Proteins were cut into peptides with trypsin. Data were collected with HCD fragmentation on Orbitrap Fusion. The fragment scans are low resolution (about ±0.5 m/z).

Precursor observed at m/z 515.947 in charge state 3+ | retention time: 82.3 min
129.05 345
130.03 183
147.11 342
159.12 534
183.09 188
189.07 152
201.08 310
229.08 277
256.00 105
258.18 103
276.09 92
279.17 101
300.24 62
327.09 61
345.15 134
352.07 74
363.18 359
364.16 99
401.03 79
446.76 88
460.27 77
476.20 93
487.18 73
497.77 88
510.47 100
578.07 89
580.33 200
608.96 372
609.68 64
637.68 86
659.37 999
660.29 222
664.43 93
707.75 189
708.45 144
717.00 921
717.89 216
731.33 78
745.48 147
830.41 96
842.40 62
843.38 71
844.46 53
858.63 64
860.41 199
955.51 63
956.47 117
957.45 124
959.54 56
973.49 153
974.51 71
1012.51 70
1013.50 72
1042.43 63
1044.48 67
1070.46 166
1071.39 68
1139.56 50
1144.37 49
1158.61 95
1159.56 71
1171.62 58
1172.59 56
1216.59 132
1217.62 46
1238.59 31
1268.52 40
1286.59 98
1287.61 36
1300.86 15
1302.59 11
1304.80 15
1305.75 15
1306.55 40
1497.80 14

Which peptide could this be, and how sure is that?
IDTGWLDRLISEK (prob. 99%)

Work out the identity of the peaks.
- y11^2, 659.37
- y12^2, 717.00
- imm(W), 159.12
- y10^2, 608.96
- y3, 363.18
- y1-H2O, 129.05
- y1, 147.11
- a2, 201.08
- b2, 229.08
- y9^2, 580.33
- y7, 860.41
- b9, 1070.46
- y8, 973.49
- y6, 745.48
- y3-H2O, 345.15
- y10, 1216.59
- b8, 957.45
- y8-NH3, 956.47
- y2-H2O, 258.18
- y3 iso1, 364.16
- y4, 476.20
- y2, 276.09
- y8^2, 487.18
- y7-NH3, 843.38
- y8 iso1, 974.51
- b9 iso1, 1071.39
- y8-H2O, 955.51
- y7-H2O, 842.40
- y10 iso1, 1217.62